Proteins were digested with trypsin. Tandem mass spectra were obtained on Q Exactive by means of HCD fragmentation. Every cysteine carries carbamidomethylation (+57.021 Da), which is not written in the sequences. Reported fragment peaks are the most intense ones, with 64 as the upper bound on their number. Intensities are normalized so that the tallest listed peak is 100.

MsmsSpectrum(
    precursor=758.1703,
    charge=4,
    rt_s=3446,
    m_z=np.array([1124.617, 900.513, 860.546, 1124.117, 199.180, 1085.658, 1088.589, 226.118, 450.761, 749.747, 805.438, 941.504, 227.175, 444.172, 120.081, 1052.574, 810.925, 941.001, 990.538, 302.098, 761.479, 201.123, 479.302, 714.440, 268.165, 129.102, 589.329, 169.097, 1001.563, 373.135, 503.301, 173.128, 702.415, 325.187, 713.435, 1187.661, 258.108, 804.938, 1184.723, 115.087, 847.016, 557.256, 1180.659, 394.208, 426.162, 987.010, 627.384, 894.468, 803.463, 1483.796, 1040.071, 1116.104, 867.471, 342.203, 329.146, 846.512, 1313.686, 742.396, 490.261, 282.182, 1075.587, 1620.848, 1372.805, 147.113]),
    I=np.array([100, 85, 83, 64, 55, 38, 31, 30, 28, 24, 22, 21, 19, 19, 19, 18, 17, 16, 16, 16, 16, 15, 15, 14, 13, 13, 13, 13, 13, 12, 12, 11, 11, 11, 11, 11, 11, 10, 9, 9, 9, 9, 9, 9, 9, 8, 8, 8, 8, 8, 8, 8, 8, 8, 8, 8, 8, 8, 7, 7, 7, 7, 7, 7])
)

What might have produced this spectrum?
1) LLDGEAALPAVVFLHGLFGSKTNFNSIAK [almost certain, 99%]

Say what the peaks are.
120.081 -> immonium F | 129.102 -> y1-H2O | 147.113 -> y1 | 199.180 -> a2 | 201.123 -> y2-NH3 | 227.175 -> b2 | 258.108 -> internal-GEA | 268.165 -> internal-PAV | 282.182 -> internal-ALP | 302.098 -> internal-DGE | 329.146 -> internal-GEAA | 342.203 -> b3 | 373.135 -> internal-DGEA | 627.384 -> internal-PAVVFL | 742.396 -> y14++ | 749.747 -> y21+++ | 810.925 -> y15++ | 867.471 -> y16++ | 894.468 -> y8 | 941.001 -> y17++ | 941.504 -> y17++ isotope | 990.538 -> y18++ | 1040.071 -> y19++ | 1075.587 -> y20++ | 1124.117 -> y21++ | 1124.617 -> y21++ isotope | 1180.659 -> y22++ | 1313.686 -> y12 | 1483.796 -> y14 | 1620.848 -> y15

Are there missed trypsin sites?
missed=1; after K21.

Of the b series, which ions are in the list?
b2 and b3.

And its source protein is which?
sn-1-specific diacylglycerol lipase ABHD11 (ABHD11, Q8NFV4), residues 50 to 78.